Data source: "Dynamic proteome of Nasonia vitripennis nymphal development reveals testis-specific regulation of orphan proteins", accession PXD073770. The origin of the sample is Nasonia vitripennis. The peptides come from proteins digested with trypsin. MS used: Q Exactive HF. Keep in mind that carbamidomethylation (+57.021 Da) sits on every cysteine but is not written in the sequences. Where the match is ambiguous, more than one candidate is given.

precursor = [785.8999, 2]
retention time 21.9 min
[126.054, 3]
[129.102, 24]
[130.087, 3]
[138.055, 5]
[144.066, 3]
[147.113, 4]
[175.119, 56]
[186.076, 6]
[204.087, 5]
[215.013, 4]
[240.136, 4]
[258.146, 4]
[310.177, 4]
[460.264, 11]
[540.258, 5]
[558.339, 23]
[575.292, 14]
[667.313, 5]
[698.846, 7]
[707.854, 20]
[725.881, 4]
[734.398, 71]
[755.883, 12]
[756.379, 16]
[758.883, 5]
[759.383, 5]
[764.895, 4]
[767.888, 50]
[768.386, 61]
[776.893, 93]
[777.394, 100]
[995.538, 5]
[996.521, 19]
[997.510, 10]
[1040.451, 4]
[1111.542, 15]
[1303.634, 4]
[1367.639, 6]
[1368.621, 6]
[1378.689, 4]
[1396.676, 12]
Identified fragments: [(175.119, "y1"), (240.136, "internal GIS-H2O"), (258.146, "internal GIS"), (460.264, "y3"), (575.292, "y4"), (698.846, "b12^2+"), (707.854, "y12^2+"), (776.893, "precursor-H2O^2+"), (777.394, "precursor-NH3^2+"), (996.521, "b9"), (1111.542, "b10"), (1378.689, "b12-H2O"), (1396.676, "b12")]
Match: RPQEGISLDDERR 90%
Molecular formula: C63H107N23O24
Monoisotopic mass: 1569.7859 Da
Mass error: -0.4 ppm
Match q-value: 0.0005
From protein: Spaetzle domain-containing protein (107980532, A0A7M7IKM1)
Taxon: Nasonia vitripennis
Neutral mass: 1569.785 Da
Order not shown by the fragments: P2-D9, E11-R12